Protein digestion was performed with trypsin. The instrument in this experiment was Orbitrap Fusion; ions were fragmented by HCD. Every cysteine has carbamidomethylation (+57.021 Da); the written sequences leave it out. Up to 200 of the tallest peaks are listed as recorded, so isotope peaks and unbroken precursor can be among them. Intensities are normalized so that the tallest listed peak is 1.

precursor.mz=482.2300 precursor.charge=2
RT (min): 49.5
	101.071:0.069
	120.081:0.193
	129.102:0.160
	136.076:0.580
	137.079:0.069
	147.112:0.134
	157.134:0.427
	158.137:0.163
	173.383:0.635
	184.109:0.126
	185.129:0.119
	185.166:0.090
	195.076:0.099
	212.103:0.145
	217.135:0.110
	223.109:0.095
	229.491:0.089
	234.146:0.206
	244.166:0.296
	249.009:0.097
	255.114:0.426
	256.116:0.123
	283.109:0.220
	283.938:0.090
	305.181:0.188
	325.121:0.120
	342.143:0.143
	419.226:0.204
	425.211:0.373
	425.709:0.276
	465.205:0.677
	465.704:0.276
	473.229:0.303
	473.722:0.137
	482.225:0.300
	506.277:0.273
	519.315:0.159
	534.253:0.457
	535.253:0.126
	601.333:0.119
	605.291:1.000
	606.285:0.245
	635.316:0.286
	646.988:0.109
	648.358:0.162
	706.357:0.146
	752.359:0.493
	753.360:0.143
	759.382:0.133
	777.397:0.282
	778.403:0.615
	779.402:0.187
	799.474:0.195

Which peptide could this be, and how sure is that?
NPFADANSK
Posterior probability: 99%

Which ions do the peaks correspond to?
y1 +K at 147.112 | y2 +S at 234.146 | y4 +AN at 419.226 | y5 +D at 534.253 | y6 +A at 605.291 | y7 +F at 752.359 | y8++ +P at 425.211 | b2 +NP at 212.103 | y1-H2O at 129.102 | b2-NH3 at 195.076 | b3-NH3 at 342.143 | a2 at 184.109 | precursor-H2O++ at 473.229 | precursor-NH3++ at 473.722 | imm F at 120.081 | y8++ iso1 at 425.709 | y5 iso1 at 535.253 | y7 iso1 at 753.360

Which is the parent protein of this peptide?
Periplasmic oligopeptide-binding protein (oppA, A0A0D8FXN5), residues 406 to 414.

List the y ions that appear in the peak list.
y1, y2, y4, y5, y6, y7 and y8.

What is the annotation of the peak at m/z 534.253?
The ion y5 gives the peak at m/z 534.253; it corresponds to the last 5 residues (DANSK), charge 1+.

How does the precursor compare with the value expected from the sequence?
That is an error of -0.3 ppm, since the calculated m/z is 482.2302.